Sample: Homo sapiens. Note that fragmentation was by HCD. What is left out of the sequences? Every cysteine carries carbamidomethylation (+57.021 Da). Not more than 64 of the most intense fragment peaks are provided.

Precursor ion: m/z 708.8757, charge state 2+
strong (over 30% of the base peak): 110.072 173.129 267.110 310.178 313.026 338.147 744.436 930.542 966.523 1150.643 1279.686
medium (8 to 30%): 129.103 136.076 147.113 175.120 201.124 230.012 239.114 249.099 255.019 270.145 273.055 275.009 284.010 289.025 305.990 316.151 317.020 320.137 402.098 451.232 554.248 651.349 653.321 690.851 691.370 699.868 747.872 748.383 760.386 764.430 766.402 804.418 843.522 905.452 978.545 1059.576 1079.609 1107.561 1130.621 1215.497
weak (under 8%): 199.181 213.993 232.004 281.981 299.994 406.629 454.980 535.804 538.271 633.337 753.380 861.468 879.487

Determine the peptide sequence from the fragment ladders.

The neutral mass is 1415.737 Da for the 2+ precursor at m/z 708.8757.

From a start of water plus a proton (19.018), the y ions read from the C-terminal end:
y1 147.113: +128.095 = K
y2 310.178: +163.065 = Y
y4 554.248: +244.070 = a gap that may be D + E, or M(+15.99) + P (this step gives no order)
y5 653.321: +99.073 = V
y6 766.402: +113.081 = L/I
y7 879.487: +113.085 = L/I
y8 966.523: +87.036 = S
y9 1079.609: +113.086 = L/I
y10 1150.643: +71.034 = A
y11 1279.686: +129.043 = E
Gap from the last y ion to MH+: 137.06 = H

b ladder from the N-terminus, baseline proton = 1.007:
b2 267.110: +266.103 = a gap that may be E + H (this step gives no order)
b3 338.147: +71.037 = A
b4 451.232: +113.085 = L/I
b5 538.271: +87.039 = S
b6 651.349: +113.078 = L/I
b7 764.430: +113.081 = L/I
b 1107.561: +343.131 = residues not identified by this step
From the last b ion to the whole peptide (MH+ - H2O): 291.17 = a gap that may be K + Y (this step gives no order)

Partial sequence: HEALSLLV(244.070 Da)YK. Each L may be isoleucine.

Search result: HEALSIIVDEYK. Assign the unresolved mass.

244.070 = DE (calculated 244.070)
Peptide mass: 1415.730 Da (calculated).

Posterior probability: 0.99
Labelled peaks: 147.113 [y1] | 310.178 [y2] | 554.248 [y4] | 653.321 [y5] | 766.402 [y6] | 879.487 [y7] | 966.523 [y8] | 1079.609 [y9] | 1150.643 [y10] | 1279.686 [y11] | 267.110 [b2] | 338.147 [b3] | 451.232 [b4] | 538.271 [b5] | 651.349 [b6] | 764.430 [b7] | 1107.561 [b10] | 129.103 [y1-H2O] | 748.383 [y6-H2O] | 861.468 [y7-H2O] | 249.099 [b2-H2O] | 320.137 [b3-H2O] | 633.337 [b6-H2O] | 239.114 [a2] | 699.868 [parent-H2O++] | 173.129 [internal LS-CO] | 201.124 [internal LS] | 110.072 [Imm-H] | 136.076 [Imm-Y]